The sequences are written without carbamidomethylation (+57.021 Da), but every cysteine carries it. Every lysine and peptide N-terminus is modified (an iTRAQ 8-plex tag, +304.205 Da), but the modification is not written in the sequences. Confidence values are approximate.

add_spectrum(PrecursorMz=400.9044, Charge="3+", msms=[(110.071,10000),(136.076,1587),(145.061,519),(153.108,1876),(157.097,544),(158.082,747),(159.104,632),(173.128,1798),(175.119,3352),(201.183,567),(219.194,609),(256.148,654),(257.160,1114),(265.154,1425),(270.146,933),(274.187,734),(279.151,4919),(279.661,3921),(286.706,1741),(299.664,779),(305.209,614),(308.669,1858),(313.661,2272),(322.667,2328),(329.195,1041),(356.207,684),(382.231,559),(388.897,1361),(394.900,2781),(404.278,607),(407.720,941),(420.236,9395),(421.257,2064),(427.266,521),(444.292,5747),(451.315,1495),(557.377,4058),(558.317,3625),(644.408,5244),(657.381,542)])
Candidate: DHSLGLVR 99%
Chemical formula: C45[13C]7H89N16[15N]O15 | Calculated monoisotopic mass: 1199.6929 Da | Intensity explained: 64% | Backbone bonds with an ion: 7 of 7 | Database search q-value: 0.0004 | Protein's organism: Phaeodactylum tricornutum | Observed mass: 1199.691 Da
Peak annotations: 110.071 = imm(H), 175.119 = y1, 257.160 = y2-17, 270.146 = b2-18^2, 274.187 = y2, 279.151 = b2^2, 313.661 = b3-18^2, 322.667 = b3^2, 382.231 = y7-18^2, 394.900 = p-18^3, 407.720 = b5^2, 420.236 = b1, 427.266 = y4-17, 444.292 = y4, 557.377 = y5, 644.408 = y6

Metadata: The biological source of the sample is Phaeodactylum tricornutum. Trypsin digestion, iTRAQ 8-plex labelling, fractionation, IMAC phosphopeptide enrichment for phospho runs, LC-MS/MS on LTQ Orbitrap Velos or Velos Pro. The sample: material: cells. Protein cleavage by trypsin. Instrument of acquisition: LTQ Orbitrap Velos.